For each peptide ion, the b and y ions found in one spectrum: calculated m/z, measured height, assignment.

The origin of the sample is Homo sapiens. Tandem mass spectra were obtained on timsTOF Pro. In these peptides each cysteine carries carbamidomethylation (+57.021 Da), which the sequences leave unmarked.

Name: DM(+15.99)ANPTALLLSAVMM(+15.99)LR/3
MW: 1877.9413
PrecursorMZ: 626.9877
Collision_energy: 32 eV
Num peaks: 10
448.150 413 b4
566.279 408 y4
665.347 299 y5
717.287 465 b7
736.384 614 y6
823.416 999 y7
830.371 620 b8
936.501 562 y8
943.455 276 b9
1049.585 362 y9

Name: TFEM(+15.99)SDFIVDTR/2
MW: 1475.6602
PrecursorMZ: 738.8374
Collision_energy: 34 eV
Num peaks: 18
249.123 289 b2
276.167 387 y2
378.166 575 b3
391.194 999 y3
490.262 636 y4
525.201 235 b4
603.346 158 y5
612.233 360 b5
727.260 424 b6
750.414 410 y6
865.441 229 y7
874.329 323 b7
952.473 565 y8
987.413 343 b8
1086.481 118 b9
1099.509 434 y9
1201.508 104 b10
1228.551 313 y10

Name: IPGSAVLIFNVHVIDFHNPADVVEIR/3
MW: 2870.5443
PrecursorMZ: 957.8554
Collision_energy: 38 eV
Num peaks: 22
268.166 514 b3
288.203 485 y2
417.246 662 y3
426.235 449 b5
525.303 177 b6
615.382 573 y5
624.859 762 b12²⁺
638.387 550 b7
730.935 485 b14²⁺
751.471 650 b8
788.448 485 b15²⁺
812.428 999 y14²⁺
880.958 142 y15²⁺
898.499 65 y8
898.540 290 b9
930.492 751 y16²⁺
987.513 650 y17²⁺
1012.542 532 y9
1061.047 260 y18²⁺
1117.589 526 y19²⁺
1174.131 680 y20²⁺
1259.184 881 y22²⁺

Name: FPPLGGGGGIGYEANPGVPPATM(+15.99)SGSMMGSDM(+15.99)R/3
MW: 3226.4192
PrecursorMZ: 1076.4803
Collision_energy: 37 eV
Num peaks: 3
794.317 999 y15²⁺
853.457 276 b10
1387.664 505 b15

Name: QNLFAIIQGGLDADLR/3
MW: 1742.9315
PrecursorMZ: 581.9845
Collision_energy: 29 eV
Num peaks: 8
288.203 870 y2
474.267 356 y4
529.285 920 y10²⁺
589.294 999 y5
687.382 781 b6
759.400 772 y7
816.421 504 y8
944.480 178 y9

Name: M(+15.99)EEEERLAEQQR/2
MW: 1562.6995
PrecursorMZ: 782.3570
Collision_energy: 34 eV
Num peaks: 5
431.236 999 y3
631.316 242 y5
664.213 873 b5
744.400 505 y6
1133.478 652 b9

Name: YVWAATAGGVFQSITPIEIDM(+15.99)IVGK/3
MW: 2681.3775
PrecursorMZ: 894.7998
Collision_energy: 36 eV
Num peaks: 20
263.139 679 b2
416.287 686 y4
449.218 567 b3
520.255 507 b4
565.810 999 y10²⁺
591.293 656 b5
616.334 634 y11²⁺
678.349 544 y6
692.340 492 b6
763.377 462 b7
791.433 865 y7
820.399 321 b8
920.476 410 y8
976.489 388 b10
1033.560 433 y9
1123.557 75 b11
1130.613 805 y10
1210.630 716 y23²⁺
1231.660 485 y11
1431.776 291 y13